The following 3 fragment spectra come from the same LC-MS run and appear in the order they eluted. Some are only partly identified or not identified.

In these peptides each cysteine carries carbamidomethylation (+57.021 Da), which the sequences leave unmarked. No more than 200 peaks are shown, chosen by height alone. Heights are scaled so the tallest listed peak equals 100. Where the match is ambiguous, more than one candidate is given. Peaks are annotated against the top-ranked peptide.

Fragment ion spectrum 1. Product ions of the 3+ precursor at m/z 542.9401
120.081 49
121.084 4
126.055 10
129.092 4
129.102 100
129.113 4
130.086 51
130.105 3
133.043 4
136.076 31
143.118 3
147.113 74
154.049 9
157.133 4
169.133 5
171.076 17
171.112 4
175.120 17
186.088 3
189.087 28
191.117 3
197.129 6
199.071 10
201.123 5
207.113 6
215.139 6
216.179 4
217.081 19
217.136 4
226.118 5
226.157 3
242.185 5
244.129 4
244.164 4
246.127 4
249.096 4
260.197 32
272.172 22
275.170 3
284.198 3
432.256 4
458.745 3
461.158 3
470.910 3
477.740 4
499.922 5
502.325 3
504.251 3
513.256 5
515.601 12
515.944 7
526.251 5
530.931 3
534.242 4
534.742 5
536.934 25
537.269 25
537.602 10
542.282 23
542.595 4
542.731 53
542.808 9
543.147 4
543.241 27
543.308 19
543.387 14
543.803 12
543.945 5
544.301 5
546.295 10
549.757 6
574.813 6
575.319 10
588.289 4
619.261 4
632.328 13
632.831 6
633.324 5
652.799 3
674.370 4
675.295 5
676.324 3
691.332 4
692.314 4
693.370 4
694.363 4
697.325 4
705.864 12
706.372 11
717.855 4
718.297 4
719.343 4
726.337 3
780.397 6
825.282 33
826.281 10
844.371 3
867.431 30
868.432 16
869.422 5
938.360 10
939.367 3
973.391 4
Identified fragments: 120.081: F immonium, 121.084: F immonium isotope, 129.102: y1-H2O, 130.086: y1-NH3, 130.105: y1-H2O isotope, 147.113: y1, 189.087: a2, 199.071: b2-H2O, 217.081: b2, 242.185: y2-H2O, 260.197: y2, 461.158: b4-H2O, 470.910: y11^3+, 499.922: y12^3+, 502.325: y4, 536.934: prec-H2O^3+, 537.269: prec-H2O^3+ isotope, 537.602: prec-H2O^3+ 2nd isotope, 574.813: y9^2+, 619.261: b10-NH3^2+, 632.328: y10^2+, 632.831: y10^2+ isotope, 675.295: b11-H2O^2+, 705.864: y11^2+, 706.372: y11^2+ isotope, 718.297: b6-H2O
Candidate sequences: {"ESFDKEM(ox)NKELIK": "very likely, 90%"}

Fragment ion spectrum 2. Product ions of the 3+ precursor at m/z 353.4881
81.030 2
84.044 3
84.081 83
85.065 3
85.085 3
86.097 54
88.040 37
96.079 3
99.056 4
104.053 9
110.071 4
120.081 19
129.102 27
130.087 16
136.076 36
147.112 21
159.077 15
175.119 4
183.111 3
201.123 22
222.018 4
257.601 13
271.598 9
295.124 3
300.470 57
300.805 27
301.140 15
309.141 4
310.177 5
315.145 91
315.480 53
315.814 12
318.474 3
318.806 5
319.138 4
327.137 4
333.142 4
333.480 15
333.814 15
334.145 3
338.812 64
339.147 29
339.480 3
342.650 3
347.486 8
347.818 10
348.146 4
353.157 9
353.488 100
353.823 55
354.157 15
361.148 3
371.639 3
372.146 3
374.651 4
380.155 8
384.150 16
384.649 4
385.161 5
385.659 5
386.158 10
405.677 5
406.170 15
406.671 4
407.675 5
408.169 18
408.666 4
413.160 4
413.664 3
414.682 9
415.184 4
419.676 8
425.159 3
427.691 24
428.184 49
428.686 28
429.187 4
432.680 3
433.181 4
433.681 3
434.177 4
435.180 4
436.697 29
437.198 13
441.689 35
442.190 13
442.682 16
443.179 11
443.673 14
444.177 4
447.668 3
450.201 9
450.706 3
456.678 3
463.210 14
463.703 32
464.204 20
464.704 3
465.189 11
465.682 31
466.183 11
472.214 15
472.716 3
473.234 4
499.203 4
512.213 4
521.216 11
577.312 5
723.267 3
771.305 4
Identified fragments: no ion series assigned
Candidate sequences: none found

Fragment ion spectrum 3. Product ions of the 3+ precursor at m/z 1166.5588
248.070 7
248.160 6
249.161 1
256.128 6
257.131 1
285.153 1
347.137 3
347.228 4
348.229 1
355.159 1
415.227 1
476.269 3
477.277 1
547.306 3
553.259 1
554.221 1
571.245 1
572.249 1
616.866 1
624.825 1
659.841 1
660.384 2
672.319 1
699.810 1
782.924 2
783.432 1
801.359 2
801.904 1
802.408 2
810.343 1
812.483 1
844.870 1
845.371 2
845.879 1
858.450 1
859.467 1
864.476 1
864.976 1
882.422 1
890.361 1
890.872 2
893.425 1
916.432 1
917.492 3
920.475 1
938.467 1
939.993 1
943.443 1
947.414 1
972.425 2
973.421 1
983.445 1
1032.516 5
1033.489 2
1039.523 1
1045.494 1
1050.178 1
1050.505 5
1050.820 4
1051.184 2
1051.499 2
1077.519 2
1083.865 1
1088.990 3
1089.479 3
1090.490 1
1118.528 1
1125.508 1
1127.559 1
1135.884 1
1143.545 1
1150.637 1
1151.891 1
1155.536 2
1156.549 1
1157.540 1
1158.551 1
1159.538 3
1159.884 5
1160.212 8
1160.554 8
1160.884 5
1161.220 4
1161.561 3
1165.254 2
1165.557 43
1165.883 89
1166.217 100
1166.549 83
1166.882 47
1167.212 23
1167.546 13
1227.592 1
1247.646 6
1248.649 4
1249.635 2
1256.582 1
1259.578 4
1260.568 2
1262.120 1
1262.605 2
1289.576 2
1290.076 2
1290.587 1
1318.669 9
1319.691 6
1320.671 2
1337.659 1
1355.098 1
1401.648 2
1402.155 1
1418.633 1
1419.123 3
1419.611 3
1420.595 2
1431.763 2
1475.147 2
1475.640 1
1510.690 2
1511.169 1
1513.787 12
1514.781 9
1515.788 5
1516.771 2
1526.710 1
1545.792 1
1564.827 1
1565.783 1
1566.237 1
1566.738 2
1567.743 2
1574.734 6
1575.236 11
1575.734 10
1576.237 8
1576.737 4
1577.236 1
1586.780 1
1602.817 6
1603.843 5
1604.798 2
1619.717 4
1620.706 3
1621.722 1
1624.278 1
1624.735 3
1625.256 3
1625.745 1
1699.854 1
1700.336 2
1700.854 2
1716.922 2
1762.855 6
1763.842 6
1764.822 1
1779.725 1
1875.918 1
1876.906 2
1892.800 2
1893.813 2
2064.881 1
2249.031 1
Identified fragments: no ion series assigned
Candidate sequences: no confident match

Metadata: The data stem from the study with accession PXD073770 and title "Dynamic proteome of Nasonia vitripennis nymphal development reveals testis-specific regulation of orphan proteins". Sample origin: Nasonia vitripennis. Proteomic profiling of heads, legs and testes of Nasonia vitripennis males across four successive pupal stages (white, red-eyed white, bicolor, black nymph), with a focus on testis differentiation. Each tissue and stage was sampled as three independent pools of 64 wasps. Tissues crushed in liquid nitrogen, lysed in PBS with 0.1% SDS and protease inhibitors; 15 µg short-run SDS-PAGE, single band in-gel reduced, alkylated, trypsin-digested; label-free nanoLC-MS/MS on Q Exactive HF. Digestion protease: trypsin. MS used: Q Exactive HF.